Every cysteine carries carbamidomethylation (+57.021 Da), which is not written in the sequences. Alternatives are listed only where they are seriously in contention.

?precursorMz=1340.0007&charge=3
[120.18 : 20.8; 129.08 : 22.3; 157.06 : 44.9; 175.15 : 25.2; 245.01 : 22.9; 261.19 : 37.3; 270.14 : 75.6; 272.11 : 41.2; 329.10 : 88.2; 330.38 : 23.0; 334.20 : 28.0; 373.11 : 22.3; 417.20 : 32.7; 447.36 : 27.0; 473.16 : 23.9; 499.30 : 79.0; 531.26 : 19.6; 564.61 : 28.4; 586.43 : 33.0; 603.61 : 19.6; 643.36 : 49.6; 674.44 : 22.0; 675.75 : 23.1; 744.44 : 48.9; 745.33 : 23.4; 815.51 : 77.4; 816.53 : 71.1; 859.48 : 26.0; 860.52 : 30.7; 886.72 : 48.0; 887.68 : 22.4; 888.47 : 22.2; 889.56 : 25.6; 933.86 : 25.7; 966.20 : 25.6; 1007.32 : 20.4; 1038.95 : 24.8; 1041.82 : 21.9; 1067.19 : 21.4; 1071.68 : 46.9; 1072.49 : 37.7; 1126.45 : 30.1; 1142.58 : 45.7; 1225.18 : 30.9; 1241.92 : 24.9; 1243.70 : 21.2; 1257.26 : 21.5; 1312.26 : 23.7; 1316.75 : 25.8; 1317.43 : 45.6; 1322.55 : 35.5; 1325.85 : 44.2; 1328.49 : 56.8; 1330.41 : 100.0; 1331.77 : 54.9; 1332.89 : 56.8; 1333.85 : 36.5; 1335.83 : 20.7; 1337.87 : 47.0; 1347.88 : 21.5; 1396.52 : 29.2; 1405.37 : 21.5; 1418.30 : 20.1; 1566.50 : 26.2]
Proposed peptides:
* [Carbamyl]-ILFEGAQGALLDVDHGTYPFVTSSNTVAGQAATGSGLGPR - 0.40
Measured neutral mass: 4016.980 Da
Matched peaks:
[120.18 : 20.8 F immonium; 129.08 : 22.3 a1; 157.06 : 44.9 b1; 175.15 : 25.2 y1; 245.01 : 22.9 none; 261.19 : 37.3 none; 270.14 : 75.6 b2; 272.11 : 41.2 y2; 329.10 : 88.2 y3; 330.38 : 23.0 none; 334.20 : 28.0 none; 373.11 : 22.3 none; 417.20 : 32.7 b3; 447.36 : 27.0 none; 473.16 : 23.9 none; 499.30 : 79.0 y5; 531.26 : 19.6 none; 564.61 : 28.4 none; 586.43 : 33.0 y6; 603.61 : 19.6 none; 643.36 : 49.6 y7; 674.44 : 22.0 b6; 675.75 : 23.1 none; 744.44 : 48.9 y8; 745.33 : 23.4 y8 isotope; 815.51 : 77.4 y9; 816.53 : 71.1 none; 859.48 : 26.0 b8; 860.52 : 30.7 none; 886.72 : 48.0 y10; 887.68 : 22.4 y10 isotope; 888.47 : 22.2 none; 889.56 : 25.6 none; 933.86 : 25.7 none; 966.20 : 25.6 none; 1007.32 : 20.4 none; 1038.95 : 24.8 none; 1041.82 : 21.9 none; 1067.19 : 21.4 none; 1071.68 : 46.9 y12; 1072.49 : 37.7 y12 isotope; 1126.45 : 30.1 none; 1142.58 : 45.7 y13; 1225.18 : 30.9 none; 1241.92 : 24.9 none; 1243.70 : 21.2 a12; 1257.26 : 21.5 none; 1312.26 : 23.7 none; 1316.75 : 25.8 none; 1317.43 : 45.6 none; 1322.55 : 35.5 none; 1325.85 : 44.2 none; 1328.49 : 56.8 none; 1330.41 : 100.0 none; 1331.77 : 54.9 none; 1332.89 : 56.8 none; 1333.85 : 36.5 none; 1335.83 : 20.7 none; 1337.87 : 47.0 none; 1347.88 : 21.5 none; 1396.52 : 29.2 none; 1405.37 : 21.5 none; 1418.30 : 20.1 none; 1566.50 : 26.2 none]

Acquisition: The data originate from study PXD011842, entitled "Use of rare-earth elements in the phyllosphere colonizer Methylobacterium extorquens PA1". The sample was obtained from Methylorubrum extorquens PA1. Sample conditions: strain: PA1; material: bacterial cells. Peptides were produced with trypsin as the protease. Instrument = Orbitrap Fusion; fragmentation = HCD. Fragments were measured at unit resolution, so match them within 0.5 m/z.